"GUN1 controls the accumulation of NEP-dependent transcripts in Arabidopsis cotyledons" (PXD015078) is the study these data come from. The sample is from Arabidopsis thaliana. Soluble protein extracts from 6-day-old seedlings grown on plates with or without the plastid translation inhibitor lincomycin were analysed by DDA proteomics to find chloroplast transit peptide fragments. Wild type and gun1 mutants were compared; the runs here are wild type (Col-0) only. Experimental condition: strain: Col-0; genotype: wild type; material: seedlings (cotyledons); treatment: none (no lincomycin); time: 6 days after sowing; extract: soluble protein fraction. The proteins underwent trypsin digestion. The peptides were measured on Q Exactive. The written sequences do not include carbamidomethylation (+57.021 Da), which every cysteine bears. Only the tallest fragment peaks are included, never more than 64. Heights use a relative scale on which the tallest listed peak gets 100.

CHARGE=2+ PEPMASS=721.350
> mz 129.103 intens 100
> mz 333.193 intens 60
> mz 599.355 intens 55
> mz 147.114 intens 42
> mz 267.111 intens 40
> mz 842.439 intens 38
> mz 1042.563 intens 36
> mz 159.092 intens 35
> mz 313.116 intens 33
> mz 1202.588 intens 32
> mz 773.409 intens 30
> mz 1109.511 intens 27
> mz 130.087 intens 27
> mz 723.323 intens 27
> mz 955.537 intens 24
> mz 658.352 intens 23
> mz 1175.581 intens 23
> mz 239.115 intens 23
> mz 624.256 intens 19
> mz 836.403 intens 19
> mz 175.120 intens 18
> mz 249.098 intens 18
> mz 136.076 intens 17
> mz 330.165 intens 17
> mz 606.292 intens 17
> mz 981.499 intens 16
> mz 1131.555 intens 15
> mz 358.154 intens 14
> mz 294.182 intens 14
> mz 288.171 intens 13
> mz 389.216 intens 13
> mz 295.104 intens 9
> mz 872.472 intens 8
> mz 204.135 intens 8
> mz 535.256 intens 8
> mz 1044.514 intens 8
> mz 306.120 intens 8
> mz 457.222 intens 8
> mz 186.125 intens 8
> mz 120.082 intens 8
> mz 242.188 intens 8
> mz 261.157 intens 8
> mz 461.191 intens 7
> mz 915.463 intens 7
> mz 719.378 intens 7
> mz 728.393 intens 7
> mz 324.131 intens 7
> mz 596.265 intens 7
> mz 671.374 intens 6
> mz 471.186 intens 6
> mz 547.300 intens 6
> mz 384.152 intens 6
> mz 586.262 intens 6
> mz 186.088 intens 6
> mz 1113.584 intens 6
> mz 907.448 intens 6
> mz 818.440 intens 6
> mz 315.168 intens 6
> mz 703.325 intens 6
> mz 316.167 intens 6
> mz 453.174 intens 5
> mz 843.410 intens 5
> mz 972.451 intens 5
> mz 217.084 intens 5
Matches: {"HEGHYVIASDWK": "high"}
PTMs: none; Calculated mass: 1440.6786 Da; Matched intensity: 53%; Backbone bonds with an ion: 9 of 11; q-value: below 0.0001; From protein: GDP-mannose 3,5-epimerase (At5g28840, Q93VR3); Position in protein: 49-60
What each peak is: 129.103 y1-H2O, 130.087 y1-NH3, 136.076 imm. Y, 147.114 y1, 159.092 imm. W, 239.115 a2, 249.098 b2-H2O, 267.111 b2, 306.120 b3-H2O, 316.167 y2-NH3, 324.131 b3, 333.193 y2, 358.154 GHY internal, 457.222 GHYV internal, 461.191 b4, 535.256 y4, 596.265 a5, 606.292 y5, 624.256 b5, 719.378 y6, 723.323 b6, 818.440 y7, 836.403 b7, 907.448 b8, 981.499 y8, 1109.511 b10, 1175.581 y10